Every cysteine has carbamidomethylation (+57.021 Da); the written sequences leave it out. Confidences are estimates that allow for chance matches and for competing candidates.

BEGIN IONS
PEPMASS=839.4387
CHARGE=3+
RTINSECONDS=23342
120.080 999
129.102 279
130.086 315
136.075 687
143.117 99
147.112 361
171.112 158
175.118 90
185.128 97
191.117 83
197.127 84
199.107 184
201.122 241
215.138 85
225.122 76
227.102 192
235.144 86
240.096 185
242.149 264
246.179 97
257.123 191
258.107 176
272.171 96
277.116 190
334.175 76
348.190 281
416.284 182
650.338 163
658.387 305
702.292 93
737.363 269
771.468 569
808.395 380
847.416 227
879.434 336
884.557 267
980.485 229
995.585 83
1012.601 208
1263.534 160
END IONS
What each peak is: 147.112 = y1, 246.179 = y2, 416.284 = y4, 658.387 = y6, 771.468 = y7, 884.557 = y8, 1012.601 = y9, 171.112 = b2, 702.292 = b7, 1263.534 = b12, 129.102 = y1-H2O, 130.086 = y1-NH3, 995.585 = y9-NH3, 143.117 = a2, 242.149 = int(LQ), 257.123 = int(QQ), 277.116 = int(FE), 120.080 = immonium F
Suggested sequence: VAGTDEEVDAFELQQILNQGLVK (90%)
Molecular formula: C110H178N28O39
Precursor error: +5.4 ppm
Matched intensity: 53%
Cleavages seen: 10 of 22
Source protein: Calpain-3 (TRIADDRAFT_63582, B3RJS5)
Order taken from the database: V1-A2, G3-E7, V8-E12, L13-Q14, N18-Q19, G20-L21

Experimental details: The sample was taken from Trichoplax sp. H2. Sample conditions: material: whole animals. Digestion was done with trypsin. The spectra come from Q Exactive, and fragmentation was by HCD.